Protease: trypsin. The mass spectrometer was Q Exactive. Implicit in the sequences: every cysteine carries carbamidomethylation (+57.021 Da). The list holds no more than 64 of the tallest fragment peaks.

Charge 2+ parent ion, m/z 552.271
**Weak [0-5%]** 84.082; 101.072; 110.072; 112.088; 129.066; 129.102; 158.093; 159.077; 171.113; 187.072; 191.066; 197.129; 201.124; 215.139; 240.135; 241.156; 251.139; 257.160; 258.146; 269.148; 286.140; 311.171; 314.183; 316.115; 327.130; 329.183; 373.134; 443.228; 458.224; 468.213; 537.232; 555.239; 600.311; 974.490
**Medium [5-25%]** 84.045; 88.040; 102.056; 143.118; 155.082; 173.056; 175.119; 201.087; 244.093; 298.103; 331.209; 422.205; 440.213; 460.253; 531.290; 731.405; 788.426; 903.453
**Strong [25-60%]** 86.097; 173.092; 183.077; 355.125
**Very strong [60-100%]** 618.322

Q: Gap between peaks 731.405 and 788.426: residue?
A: Spacing 57.021 -> glycine (G), residue mass 57.021.

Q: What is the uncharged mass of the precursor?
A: 1102.527 Da = 2 × (m/z − 1.00728).

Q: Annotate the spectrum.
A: 175.119 y1 +R; 331.209 y3 +GV; 460.253 y4 +E; 531.290 y5 +A; 618.322 y6 +S; 731.405 y7 +L; 788.426 y8 +G; 903.453 y9 +D; 974.490 y10 +A; 201.087 b2 +EA; 316.115 b3 +D; 373.134 b4 +G; 158.093 y1-NH3; 257.160 y2-NH3; 314.183 y3-NH3; 443.228 y4-NH3; 600.311 y6-H2O; 183.077 b2-H2O; 298.103 b3-H2O; 355.125 b4-H2O; 468.213 b5-H2O; 555.239 b6-H2O; 102.056 a1; 173.092 a2; 143.118 int. GL-CO; 159.077 int. SA; 171.113 int. GL; 173.056 int. DG; 187.072 int. AD; 201.124 int. LS; 240.135 int. GLS-H2O; 244.093 int. ADG; 258.146 int. GLS; 286.140 int. DGL; 329.183 int. GLSA; 84.045 Imm-E-H2O; 86.097 Imm-L/I; 88.040 Imm-D; 112.088 Imm-R-NH3

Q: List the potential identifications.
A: EADGLSAEGVR (confidence 0.99)

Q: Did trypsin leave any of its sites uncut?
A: No missed sites.

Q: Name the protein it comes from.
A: Isoprenyl transferase (Pden_3995, A1B967), residues 96 to 106.